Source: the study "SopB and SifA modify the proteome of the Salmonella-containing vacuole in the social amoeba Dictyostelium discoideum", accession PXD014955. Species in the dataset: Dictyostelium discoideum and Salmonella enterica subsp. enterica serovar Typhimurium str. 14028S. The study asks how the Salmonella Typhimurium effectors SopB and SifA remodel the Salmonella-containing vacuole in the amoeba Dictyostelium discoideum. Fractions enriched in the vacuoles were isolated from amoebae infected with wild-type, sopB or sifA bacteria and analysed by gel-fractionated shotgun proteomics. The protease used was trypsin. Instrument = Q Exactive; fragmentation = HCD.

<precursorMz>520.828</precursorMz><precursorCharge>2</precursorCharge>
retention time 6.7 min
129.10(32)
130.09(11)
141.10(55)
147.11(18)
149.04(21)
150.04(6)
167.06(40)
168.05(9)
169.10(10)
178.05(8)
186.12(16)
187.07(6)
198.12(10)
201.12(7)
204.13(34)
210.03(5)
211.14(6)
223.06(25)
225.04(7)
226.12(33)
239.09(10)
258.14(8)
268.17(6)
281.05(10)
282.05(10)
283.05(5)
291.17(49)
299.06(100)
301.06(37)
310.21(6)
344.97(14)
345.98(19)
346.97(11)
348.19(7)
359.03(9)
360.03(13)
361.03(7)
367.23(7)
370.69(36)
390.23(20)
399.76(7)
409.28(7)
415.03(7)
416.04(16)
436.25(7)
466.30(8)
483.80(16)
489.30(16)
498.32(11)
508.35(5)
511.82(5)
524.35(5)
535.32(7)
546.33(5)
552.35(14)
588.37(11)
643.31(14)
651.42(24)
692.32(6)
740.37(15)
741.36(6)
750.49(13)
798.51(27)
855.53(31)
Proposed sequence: [Carbamidomethyl]-KGPLVVVSGK [70%] or K[Carbamidomethyl]GPLVVVSGK [20%]
Localization is not certain.
Observed mass: 1039.641 Da
Ion assignments (best match): 291.17 (y3); 204.13 (y2); 226.12 (b2-NH3); 129.10 (y1-H2O); 855.53 (y9); 798.51 (y8); 651.42 (b6); 390.23 (y4); 147.11 (y1); 186.12 (b1); 489.30 (y5); 552.35 (b5); 750.49 (b7); 130.09 (y1-NH3); 588.37 (y6); 436.25 (b4-NH3); 535.32 (b5-NH3); 409.28 (internal PLVV); 367.23 (b7-NH3²⁺); 399.76 (y8²⁺); 268.17 (b5-NH3²⁺); 310.21 (internal PLV); 511.82 (prec-H2O²⁺); 508.35 (internal PLVVV); 524.35 (a5)